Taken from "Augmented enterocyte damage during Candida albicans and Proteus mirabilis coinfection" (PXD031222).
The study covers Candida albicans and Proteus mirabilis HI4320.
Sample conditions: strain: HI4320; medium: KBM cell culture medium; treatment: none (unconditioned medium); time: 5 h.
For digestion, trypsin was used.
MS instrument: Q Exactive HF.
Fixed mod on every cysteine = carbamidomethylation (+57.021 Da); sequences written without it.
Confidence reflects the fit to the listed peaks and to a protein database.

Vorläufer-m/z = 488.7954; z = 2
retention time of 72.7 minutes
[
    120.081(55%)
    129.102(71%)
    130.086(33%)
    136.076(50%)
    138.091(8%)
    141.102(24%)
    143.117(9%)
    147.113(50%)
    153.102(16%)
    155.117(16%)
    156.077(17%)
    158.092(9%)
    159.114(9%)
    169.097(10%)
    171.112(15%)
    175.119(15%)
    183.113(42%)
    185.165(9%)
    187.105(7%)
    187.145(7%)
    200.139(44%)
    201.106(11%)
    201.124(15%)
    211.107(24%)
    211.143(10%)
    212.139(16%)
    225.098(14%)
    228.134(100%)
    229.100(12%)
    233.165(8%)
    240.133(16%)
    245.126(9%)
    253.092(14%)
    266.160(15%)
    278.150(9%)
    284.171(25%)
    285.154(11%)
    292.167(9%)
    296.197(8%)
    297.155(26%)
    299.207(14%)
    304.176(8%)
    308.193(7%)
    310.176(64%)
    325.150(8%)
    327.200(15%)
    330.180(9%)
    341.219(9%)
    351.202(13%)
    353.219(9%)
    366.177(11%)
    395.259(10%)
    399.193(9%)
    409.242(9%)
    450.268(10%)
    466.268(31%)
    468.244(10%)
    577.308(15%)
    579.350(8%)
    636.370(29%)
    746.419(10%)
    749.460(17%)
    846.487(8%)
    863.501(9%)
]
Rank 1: INLGIGVYK
Match probability: 0.99
Other possibilities: none
Modifications: none | Formula: C46H77N11O12 | Theoretical neutral mass: 975.5753 Da | Species: Proteus mirabilis | Precursor neutral mass: 975.576 Da | Order taken from the database: none
Fragment annotation:
129.10: y1-H2O
130.09: y1-NH3
136.08: Y immonium
143.12: LG-CO internal
147.11: y1
171.11: LG internal
200.14: a2
211.11: b2-NH3
228.13: b2
285.15: NLG internal
292.17: y2-H2O
310.18: y2
327.20: GIGV internal
341.22: b3
409.24: y3
466.27: y4
579.35: y5
636.37: y6
749.46: y7
863.50: y8